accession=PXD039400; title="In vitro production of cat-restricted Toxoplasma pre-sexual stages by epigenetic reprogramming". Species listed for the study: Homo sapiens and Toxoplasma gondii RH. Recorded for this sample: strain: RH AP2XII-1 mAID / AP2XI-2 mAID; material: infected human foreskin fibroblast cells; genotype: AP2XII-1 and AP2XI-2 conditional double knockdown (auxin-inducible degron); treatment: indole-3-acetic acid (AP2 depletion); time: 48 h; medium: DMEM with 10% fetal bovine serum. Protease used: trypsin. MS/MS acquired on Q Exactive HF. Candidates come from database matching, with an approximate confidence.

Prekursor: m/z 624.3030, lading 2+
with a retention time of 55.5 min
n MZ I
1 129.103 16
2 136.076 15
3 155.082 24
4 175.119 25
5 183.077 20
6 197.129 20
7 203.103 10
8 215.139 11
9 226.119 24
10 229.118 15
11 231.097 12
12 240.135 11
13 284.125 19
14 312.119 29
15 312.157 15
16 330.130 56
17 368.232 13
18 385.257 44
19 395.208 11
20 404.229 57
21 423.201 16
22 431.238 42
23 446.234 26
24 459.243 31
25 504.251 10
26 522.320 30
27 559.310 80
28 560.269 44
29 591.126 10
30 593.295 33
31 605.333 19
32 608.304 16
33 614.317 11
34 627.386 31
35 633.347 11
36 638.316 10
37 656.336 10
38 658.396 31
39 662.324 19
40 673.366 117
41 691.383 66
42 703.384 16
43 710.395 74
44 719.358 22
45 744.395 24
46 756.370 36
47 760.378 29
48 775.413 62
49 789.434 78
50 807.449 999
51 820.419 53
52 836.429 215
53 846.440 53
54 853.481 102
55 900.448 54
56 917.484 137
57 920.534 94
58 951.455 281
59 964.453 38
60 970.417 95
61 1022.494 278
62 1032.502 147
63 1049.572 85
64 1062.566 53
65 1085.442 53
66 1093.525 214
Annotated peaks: 175.119: y1 | 431.238: y4 | 673.366: y6 | 836.429: y7 | 951.455: y8 | 1022.494: y9 | 1093.525: y10 | 155.082: b2 | 226.119: b3 | 656.336: y6-17 | 240.135: internal PAA | 136.076: imm. Y
Ranked matches:
- GPAADYLEAGQR (90%)
PTMs: none
Monoisotopic mass: 1246.5942 Da
Error: -2.2 ppm
Explained intensity: 29%
Backbone bonds with an ion: 7 of 11
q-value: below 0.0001
Organism: Toxoplasma gondii
Neutral mass: 1246.591 Da
Residues whose order the peaks leave open: G1-P2, L7-E8, A9-Q11